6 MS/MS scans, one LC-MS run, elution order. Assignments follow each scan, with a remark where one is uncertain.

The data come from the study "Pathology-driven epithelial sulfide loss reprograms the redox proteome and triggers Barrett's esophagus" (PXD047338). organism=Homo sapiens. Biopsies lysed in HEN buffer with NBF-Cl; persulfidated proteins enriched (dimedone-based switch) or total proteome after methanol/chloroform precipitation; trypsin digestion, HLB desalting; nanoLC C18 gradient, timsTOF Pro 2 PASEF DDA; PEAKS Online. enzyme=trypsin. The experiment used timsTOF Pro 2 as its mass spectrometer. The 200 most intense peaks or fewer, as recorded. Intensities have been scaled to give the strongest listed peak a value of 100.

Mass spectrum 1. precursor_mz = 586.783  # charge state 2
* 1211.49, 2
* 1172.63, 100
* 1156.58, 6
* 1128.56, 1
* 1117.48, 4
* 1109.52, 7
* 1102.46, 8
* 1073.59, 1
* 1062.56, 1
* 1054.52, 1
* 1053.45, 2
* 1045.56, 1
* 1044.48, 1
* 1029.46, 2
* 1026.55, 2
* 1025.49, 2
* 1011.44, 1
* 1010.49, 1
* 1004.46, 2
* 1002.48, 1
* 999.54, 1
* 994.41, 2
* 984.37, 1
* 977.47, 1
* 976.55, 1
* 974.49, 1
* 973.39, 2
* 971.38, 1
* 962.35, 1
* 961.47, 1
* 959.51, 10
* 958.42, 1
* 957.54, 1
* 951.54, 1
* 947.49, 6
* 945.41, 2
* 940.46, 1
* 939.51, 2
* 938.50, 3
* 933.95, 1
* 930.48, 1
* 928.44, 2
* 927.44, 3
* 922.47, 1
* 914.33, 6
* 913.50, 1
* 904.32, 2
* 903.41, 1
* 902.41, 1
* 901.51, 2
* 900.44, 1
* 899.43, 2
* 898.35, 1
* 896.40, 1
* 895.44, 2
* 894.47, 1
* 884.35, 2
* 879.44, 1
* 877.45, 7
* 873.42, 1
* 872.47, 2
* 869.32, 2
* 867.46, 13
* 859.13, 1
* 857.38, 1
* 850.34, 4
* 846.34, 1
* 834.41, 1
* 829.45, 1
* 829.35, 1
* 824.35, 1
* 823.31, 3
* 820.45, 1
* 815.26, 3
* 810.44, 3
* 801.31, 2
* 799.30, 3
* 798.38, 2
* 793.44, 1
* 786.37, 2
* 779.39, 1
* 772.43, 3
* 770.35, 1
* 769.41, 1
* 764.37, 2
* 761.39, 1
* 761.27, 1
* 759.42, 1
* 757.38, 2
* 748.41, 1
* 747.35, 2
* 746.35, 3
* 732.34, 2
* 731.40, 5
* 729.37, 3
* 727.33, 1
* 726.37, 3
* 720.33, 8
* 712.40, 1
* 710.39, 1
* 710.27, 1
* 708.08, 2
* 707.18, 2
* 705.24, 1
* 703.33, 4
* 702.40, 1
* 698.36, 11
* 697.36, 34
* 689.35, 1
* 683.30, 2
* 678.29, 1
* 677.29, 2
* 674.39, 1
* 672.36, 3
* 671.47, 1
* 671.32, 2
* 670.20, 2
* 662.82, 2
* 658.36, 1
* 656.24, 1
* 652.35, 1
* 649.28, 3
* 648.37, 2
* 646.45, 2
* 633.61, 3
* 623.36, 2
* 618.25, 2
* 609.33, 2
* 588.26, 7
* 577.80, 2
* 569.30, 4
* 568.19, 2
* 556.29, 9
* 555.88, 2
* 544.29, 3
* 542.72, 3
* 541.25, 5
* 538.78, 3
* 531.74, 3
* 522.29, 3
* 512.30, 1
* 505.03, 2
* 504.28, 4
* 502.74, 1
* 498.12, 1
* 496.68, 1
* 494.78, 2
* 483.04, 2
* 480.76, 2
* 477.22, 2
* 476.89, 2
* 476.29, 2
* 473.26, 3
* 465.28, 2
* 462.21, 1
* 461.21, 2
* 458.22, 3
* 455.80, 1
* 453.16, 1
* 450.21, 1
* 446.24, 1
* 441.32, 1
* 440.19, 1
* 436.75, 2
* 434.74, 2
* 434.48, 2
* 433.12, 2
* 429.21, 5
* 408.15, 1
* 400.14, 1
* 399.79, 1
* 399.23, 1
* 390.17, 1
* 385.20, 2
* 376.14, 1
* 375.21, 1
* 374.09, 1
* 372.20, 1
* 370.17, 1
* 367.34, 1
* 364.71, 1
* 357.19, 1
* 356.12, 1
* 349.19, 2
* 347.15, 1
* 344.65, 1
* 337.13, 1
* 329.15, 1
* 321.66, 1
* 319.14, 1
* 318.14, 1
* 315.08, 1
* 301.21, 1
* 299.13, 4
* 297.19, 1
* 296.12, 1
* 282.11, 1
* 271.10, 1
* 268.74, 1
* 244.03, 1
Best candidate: M(+15.99)SAGLPGPEAAR
Est. probability: 0.90
Next best: none
Assigned peaks:
- b4-CH4SO, 299.13
- y7^2+, 349.19
- y4-NH3, 429.21
- y4, 446.24
- y7, 697.36
- y7 M+1, 698.36
- b8, 727.33
- y8, 810.44
- y9, 867.46
- a10, 899.43
- a10 M+1, 900.44
- b10, 927.44
- b10 M+1, 928.44
- y10, 938.50
- y10 M+1, 939.51

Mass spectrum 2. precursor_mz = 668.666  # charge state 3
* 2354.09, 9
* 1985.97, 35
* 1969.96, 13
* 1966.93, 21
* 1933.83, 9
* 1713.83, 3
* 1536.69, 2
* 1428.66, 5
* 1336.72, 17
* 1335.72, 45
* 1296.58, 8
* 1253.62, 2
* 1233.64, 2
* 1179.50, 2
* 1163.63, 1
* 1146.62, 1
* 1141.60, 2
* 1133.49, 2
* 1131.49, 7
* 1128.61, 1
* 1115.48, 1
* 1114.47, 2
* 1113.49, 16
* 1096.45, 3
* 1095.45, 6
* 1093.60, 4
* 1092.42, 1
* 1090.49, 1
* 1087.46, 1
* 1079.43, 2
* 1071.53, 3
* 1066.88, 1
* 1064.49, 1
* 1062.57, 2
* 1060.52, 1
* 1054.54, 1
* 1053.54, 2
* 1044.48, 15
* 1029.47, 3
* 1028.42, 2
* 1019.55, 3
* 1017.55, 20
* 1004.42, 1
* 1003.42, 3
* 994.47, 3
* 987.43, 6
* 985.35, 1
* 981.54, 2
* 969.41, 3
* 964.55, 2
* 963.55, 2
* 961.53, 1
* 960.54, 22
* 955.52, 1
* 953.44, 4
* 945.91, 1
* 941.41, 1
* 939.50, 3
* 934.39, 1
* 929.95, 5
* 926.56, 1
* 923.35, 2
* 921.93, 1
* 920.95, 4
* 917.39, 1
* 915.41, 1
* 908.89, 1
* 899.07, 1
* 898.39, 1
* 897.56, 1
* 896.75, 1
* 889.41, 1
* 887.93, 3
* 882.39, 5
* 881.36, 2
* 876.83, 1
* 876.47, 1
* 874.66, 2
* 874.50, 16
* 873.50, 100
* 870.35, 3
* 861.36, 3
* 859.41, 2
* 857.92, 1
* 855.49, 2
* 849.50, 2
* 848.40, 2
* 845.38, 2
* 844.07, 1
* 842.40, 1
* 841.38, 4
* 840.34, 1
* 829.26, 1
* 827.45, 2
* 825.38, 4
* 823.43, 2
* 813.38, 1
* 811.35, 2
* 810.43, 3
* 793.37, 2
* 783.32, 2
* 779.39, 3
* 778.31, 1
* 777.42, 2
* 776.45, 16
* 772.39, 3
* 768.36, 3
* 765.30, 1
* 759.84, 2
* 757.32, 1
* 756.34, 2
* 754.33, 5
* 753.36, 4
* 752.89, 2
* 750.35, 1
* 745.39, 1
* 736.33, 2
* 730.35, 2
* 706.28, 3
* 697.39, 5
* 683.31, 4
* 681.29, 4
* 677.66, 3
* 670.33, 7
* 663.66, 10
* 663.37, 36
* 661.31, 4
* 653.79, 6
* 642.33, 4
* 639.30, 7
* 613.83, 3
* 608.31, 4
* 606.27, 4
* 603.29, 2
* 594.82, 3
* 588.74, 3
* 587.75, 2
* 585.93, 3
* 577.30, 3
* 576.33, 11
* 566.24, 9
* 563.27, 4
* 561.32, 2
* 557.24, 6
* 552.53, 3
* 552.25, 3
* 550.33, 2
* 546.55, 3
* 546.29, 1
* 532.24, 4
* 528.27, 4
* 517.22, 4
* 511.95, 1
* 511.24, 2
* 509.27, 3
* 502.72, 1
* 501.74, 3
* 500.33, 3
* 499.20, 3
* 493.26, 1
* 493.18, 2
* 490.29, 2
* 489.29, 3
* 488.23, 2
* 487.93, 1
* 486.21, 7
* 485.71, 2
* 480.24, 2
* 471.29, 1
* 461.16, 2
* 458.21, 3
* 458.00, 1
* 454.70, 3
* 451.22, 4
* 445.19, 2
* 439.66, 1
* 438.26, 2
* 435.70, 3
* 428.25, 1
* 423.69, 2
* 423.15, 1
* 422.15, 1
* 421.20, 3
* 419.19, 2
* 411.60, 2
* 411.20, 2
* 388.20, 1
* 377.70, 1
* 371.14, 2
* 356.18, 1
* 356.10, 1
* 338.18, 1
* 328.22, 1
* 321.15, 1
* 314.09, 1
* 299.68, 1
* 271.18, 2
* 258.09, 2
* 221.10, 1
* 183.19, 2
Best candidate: QDKGVQDSEGSPISSLTQK
Est. probability: 0.90
Next best: none
Assigned peaks:
- b4-H2O, 411.20
- b8-NH3^2+, 421.20
- y8-H2O^2+, 428.25
- y4-H2O, 471.29
- b9-NH3^2+, 485.71
- y10^2+, 509.27
- b5-NH3, 511.24
- b5, 528.27
- b11-H2O^2+, 557.24
- b11^2+, 566.24
- y5, 576.33
- b12-NH3^2+, 606.27
- y12-H2O^2+, 608.31
- b6-NH3, 639.30
- y6, 663.37
- y14-NH3^2+, 730.35
- b7-H2O, 753.36
- b7-NH3, 754.33
- y7, 776.45
- y15-H2O^2+, 779.39
- b8-NH3, 841.38
- y8-H2O, 855.49
- y8, 873.50
- y8 M+1, 874.50
- b18-NH3^2+, 920.95
- y18-NH3^2+, 929.95
- y9, 960.54
- b9-H2O, 969.41
- b9, 987.43
- y10, 1017.55
- b10, 1044.48
- b11-H2O, 1113.49
- b11-NH3, 1114.47
- b11-NH3 M+1, 1115.48
- b11, 1131.49
- y12, 1233.64
- b14, 1428.66

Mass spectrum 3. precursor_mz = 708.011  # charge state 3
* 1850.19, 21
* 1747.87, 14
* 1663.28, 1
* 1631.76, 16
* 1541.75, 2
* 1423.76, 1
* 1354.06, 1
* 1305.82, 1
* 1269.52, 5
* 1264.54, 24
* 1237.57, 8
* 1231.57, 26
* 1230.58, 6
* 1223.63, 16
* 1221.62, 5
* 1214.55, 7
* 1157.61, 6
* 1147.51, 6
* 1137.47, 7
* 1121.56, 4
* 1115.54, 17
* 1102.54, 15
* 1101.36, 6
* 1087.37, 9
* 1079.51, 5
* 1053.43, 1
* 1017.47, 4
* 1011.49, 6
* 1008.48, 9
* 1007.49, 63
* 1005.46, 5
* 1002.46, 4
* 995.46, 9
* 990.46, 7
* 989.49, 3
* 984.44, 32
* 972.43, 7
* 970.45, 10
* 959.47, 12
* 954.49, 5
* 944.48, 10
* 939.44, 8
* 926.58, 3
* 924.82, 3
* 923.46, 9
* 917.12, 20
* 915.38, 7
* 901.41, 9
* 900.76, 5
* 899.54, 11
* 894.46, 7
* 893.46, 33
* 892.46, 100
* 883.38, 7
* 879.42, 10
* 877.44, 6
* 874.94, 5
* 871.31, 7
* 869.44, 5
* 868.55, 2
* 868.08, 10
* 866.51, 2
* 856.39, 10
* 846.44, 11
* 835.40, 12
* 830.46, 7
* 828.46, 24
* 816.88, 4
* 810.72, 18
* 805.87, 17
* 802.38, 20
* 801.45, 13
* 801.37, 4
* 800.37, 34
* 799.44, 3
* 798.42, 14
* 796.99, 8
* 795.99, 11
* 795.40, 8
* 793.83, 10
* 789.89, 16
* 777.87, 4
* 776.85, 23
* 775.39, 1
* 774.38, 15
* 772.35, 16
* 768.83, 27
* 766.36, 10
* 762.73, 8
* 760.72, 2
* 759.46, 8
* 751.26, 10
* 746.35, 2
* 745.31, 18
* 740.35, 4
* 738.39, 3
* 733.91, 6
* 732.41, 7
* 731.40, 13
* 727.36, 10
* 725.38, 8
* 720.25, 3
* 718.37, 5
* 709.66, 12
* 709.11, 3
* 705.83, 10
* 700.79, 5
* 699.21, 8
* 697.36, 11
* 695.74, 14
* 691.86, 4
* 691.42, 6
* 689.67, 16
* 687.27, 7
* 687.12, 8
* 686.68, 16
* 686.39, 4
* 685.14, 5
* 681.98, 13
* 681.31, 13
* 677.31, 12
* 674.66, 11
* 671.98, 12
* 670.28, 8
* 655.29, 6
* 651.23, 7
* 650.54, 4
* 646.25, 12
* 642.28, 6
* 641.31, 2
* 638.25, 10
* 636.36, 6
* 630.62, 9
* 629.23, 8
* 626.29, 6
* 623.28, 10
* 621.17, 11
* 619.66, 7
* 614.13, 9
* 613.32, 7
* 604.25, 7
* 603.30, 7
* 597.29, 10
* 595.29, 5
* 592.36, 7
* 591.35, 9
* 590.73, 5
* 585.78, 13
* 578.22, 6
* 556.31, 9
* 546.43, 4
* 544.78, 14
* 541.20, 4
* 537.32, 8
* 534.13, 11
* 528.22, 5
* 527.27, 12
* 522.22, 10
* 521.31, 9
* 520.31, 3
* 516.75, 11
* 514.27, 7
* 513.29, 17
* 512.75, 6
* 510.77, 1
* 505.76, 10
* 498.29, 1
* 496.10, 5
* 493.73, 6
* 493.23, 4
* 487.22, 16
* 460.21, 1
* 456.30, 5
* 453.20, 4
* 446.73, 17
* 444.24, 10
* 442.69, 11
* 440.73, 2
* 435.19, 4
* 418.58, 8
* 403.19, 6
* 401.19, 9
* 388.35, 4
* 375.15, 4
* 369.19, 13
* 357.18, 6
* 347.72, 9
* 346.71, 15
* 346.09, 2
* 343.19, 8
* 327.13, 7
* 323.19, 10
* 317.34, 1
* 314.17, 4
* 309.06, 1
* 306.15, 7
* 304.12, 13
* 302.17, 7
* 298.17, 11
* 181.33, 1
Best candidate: HSVESM(+15.99)ITTLDPGM(+15.99)APYIK
Est. probability: 0.90
Next best: none
Assigned peaks:
- b3-H2O, 306.15
- b4-H2O, 435.19
- y8^2+, 446.73
- b4, 453.20
- y4, 520.31
- b5-H2O, 522.22
- y5, 591.35
- y5 M+1, 592.36
- b6-CH4SO, 623.28
- prec-CH4SO^3+, 686.68
- b6, 687.27
- y13^2+, 718.37
- y6, 738.39
- y7, 795.40
- b7, 800.37
- b7 M+1, 801.37
- y8-CH4SO, 828.46
- y15^2+, 835.40
- y8, 892.46
- y8 M+1, 893.46
- y8 M+2, 894.46
- b8, 901.41
- b9-H2O, 984.44
- y9-H2O, 989.49
- y9-NH3, 990.46
- b9, 1002.46
- y9, 1007.49
- y9 M+1, 1008.48
- y10-H2O, 1102.54
- b10, 1115.54
- y11, 1221.62
- b11, 1230.58

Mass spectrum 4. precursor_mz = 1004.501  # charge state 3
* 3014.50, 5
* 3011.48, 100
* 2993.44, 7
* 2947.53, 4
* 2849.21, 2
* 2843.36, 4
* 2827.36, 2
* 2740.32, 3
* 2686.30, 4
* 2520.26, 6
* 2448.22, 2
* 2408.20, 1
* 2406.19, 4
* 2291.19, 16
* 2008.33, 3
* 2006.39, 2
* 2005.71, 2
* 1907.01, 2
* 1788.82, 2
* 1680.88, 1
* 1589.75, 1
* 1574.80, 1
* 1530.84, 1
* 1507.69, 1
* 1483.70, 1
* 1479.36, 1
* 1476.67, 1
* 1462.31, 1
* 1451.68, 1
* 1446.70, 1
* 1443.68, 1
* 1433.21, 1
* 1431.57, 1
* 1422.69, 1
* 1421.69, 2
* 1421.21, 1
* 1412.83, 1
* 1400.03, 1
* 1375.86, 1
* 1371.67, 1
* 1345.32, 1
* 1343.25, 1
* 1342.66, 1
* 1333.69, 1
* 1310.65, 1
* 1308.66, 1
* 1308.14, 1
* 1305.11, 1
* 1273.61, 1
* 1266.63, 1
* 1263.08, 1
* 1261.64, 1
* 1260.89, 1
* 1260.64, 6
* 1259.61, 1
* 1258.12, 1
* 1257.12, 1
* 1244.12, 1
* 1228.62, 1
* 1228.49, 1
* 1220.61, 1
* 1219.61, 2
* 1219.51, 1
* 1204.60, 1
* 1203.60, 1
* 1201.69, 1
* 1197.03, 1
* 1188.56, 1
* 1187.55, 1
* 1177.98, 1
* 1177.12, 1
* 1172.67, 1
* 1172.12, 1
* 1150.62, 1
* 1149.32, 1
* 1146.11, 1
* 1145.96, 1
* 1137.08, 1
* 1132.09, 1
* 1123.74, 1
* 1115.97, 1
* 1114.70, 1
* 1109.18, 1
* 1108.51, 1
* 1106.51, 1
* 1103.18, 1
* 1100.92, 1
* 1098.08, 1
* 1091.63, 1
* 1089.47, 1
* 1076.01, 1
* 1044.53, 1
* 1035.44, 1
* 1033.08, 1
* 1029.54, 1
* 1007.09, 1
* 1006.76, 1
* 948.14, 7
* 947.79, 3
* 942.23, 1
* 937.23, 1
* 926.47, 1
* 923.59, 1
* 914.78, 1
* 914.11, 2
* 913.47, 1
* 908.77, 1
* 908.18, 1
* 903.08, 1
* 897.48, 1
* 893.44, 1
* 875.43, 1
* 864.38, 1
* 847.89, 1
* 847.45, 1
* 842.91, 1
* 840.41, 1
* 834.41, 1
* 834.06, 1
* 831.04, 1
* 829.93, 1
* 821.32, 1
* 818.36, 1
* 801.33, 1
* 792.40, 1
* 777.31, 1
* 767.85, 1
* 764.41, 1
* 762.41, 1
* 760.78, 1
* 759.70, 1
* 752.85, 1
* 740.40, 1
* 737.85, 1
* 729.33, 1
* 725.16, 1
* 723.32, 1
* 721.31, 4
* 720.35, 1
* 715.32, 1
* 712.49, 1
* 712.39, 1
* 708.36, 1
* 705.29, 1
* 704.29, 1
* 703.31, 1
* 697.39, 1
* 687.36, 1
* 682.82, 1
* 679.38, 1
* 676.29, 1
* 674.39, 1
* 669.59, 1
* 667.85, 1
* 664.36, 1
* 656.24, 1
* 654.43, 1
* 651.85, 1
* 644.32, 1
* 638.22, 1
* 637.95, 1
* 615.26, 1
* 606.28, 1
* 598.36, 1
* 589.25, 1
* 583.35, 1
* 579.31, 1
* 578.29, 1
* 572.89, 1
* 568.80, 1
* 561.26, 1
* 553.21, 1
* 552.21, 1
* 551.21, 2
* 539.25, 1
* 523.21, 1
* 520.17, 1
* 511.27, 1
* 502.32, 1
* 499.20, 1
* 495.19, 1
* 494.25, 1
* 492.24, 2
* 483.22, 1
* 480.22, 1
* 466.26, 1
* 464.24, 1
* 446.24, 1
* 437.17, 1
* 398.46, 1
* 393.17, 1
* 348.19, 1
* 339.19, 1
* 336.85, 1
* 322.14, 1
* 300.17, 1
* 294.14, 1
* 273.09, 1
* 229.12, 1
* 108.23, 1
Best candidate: AVTGYNDPETGNIISLFQAM(+15.99)NKELIEK
Est. probability: 0.60
Next best: none
Assigned peaks:
- internal TGY, 322.14
- a5, 464.24
- b5, 492.24
- y4, 502.32
- a6, 578.29
- b6-NH3, 589.25
- b6, 606.28
- b7-H2O, 703.31
- b7-NH3, 704.29
- b7-NH3 M+1, 705.29
- b7, 721.31
- y12^2+, 740.40
- b8-NH3, 801.33
- b8, 818.36
- y24^3+, 914.11
- y20-H2O^2+, 1137.08
- y20^2+, 1146.11
- y21^2+, 1203.60
- b12, 1219.51
- y10, 1219.61
- y10 M+1, 1220.61
- y22-CH4SO^2+, 1228.62
- y22^2+, 1260.64
- y25^2+, 1421.21
- b26^2+, 1433.21
- y16, 1907.01
- y20, 2291.19
- y21, 2406.19
- y22, 2520.26
- y24, 2740.32
- prec, 3011.48

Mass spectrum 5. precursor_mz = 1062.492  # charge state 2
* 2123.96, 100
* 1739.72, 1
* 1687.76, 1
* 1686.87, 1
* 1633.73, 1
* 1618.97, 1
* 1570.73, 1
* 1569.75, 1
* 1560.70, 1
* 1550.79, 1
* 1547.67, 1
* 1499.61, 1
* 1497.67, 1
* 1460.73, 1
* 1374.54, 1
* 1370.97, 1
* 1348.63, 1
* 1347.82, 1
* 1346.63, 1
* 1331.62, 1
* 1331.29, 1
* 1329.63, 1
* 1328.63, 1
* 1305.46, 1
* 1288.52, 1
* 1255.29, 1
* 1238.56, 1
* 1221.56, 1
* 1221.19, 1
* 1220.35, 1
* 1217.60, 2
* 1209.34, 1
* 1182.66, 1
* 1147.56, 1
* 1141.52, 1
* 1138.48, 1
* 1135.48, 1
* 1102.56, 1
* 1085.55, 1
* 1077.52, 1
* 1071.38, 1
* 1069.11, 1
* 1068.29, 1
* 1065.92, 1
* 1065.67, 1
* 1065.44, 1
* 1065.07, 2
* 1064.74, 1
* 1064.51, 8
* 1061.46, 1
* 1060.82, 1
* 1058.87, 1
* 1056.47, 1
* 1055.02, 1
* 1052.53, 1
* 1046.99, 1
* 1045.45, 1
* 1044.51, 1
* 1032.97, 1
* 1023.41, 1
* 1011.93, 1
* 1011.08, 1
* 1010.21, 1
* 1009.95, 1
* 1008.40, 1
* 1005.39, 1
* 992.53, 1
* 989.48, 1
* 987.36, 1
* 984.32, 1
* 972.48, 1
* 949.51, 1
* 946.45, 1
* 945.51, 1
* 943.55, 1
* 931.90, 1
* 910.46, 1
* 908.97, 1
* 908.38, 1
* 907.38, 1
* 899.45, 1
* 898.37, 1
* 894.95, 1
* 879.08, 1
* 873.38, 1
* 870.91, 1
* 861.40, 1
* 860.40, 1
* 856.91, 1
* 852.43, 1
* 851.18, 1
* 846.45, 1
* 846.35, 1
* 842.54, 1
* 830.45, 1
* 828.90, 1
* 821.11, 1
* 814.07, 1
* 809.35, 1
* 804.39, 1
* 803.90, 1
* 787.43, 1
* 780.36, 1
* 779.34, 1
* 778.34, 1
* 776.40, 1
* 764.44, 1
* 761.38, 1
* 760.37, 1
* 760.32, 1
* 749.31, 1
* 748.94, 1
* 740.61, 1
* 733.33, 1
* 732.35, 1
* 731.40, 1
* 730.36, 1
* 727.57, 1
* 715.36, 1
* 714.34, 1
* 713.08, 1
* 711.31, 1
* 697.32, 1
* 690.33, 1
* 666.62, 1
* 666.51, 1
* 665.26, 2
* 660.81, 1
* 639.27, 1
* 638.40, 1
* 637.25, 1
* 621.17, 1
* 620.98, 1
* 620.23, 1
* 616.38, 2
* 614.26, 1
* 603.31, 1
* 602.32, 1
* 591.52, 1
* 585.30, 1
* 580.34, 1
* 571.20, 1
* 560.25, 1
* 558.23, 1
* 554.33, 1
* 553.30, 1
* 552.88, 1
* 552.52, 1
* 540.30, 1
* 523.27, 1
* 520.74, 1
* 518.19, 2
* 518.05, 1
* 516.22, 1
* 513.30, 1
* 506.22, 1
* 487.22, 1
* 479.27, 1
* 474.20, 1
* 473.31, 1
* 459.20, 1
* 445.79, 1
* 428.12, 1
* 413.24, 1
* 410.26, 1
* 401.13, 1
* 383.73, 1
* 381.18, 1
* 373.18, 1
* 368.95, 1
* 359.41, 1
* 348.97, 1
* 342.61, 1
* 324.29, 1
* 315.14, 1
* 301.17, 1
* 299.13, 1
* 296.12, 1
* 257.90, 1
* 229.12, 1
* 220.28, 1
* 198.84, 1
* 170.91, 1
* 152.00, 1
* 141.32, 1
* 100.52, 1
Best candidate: (-17.03)-QYQDFLEDLEEDEAIRK
Est. probability: 0.90
Next best: none
Assigned peaks:
- b4, 518.19
- y5, 616.38
- b5, 665.26
- y12^2+, 730.36
- y6, 731.40
- b6-H2O, 760.32
- b6, 778.34
- b6 M+1, 779.34
- y13^2+, 803.90
- b7, 907.38
- b7 M+1, 908.38
- y8-NH3, 972.48
- y8, 989.48
- b8-NH3, 1005.39
- y9-NH3, 1085.55
- y9, 1102.56
- b9, 1135.48
- y10, 1217.60
- y11-H2O, 1328.63
- y11-NH3, 1329.63
- y11, 1346.63
- prec, 2123.96

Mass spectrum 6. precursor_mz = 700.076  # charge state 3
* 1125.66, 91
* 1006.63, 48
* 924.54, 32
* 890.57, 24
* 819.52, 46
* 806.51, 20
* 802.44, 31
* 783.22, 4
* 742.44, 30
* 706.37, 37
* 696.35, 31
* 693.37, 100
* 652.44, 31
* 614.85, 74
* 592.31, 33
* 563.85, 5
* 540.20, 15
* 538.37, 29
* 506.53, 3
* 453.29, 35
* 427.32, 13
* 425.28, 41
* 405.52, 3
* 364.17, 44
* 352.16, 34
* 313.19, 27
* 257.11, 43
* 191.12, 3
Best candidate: TPIIIIPAATTSLITM(+15.99)LNAK
Est. probability: 0.90
Next best: none
Assigned peaks:
- b4, 425.28
- y5, 592.31
- y6, 693.37
- y7-CH4SO, 742.44
- b8, 819.52
- b9, 890.57